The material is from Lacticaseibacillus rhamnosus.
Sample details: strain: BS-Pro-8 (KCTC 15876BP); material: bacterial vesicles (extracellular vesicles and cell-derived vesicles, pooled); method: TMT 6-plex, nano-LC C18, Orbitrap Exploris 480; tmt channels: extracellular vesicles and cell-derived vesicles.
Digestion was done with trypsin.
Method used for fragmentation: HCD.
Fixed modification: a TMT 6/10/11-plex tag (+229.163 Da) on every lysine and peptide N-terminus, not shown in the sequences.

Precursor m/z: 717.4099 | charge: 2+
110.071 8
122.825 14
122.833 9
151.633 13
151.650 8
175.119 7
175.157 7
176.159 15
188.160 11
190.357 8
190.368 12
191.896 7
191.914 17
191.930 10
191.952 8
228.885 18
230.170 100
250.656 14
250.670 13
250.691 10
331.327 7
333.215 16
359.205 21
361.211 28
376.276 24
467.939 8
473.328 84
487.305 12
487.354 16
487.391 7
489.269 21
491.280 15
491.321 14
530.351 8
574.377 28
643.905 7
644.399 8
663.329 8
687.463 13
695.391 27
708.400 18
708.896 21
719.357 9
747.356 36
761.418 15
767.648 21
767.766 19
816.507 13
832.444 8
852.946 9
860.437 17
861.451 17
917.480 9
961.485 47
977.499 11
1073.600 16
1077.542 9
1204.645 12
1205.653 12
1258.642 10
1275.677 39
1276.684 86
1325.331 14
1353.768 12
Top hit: MQEEITPK
P(correct): 0.99
PTMs: only the fixed ones | Molecular formula: C57[13C]8H110N12[15N]2O19S | Mass error: +3.6 ppm | Matched intensity: 43% | Cleavages seen: 7 of 7 | Precursor neutral mass: 1432.805 Da
Fragment assignments: 376.28 y1; 473.33 y2; 574.38 y3; 687.46 y4; 816.51 y5; 1073.60 y7; 361.21 b1; 489.27 b2; 747.36 b4; 860.44 b5; 961.49 b6; 333.22 a1; 719.36 a4; 832.44 a5; 708.40 parent-H2O++; 708.90 parent-NH3++; 230.17 cleaved tag